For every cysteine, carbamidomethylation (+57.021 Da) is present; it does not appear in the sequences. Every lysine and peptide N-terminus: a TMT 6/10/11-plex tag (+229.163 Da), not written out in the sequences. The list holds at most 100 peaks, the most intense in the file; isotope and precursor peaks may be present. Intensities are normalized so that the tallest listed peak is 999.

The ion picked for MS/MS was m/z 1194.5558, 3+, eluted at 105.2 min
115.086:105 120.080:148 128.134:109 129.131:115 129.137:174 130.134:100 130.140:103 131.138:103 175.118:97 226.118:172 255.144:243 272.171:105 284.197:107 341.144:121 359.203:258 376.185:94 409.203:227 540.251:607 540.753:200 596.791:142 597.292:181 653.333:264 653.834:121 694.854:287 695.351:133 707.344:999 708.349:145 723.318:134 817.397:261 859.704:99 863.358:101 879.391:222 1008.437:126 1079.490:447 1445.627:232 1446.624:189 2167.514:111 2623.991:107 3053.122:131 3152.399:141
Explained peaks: Imm-F = 120.080 | tag reporter = 128.134 | tag reporter = 129.131 | tag reporter = 129.137 | tag reporter = 130.134 | tag reporter = 130.140 | tag reporter = 131.138 | y1 = 175.118 | int PQ = 226.118 | y2-NH3 = 255.144 | y2 = 272.171 | int NEP = 341.144 | y3 = 359.203 | int FDL = 376.185 | b5++ = 409.203 | b7++ = 540.251 | b7++ isotope = 540.753 | b8++ = 596.791 | b8++ isotope = 597.292 | b9++ = 653.333 | b9++ isotope = 653.834 | b10-H2O++ = 694.854 | b10-H2O++ isotope = 695.351 | y6 = 707.344 | y6 isotope = 708.349 | y13++ = 723.318 | b5 = 817.397 | y8 = 879.391 | y9 = 1008.437 | b7 = 1079.490 | y13 = 1445.627 | y13 isotope = 1446.624
Top hit: RDNSDFDLLTVSETANEPPQDEGN[+0.9840]SFNSPR 85%
Precursor mass error: +1.8 ppm | Intensity explained: 88% | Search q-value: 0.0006 | Protein's organism: Homo sapiens | Measured neutral mass: 3580.646 Da | Order not shown by the fragments: R1-D5, F6-D7, T10-E17, P18-D21, G23-N24, S25-N27

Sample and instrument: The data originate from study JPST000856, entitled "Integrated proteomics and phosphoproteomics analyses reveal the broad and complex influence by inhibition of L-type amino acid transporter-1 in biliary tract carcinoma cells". The sample originates from Homo sapiens. Sample conditions: strain: KKU-100; material: biliary tract cancer cells; extract: whole proteome. Peptides were generated by digestion with trypsin. The mass spectrometer was Q Exactive.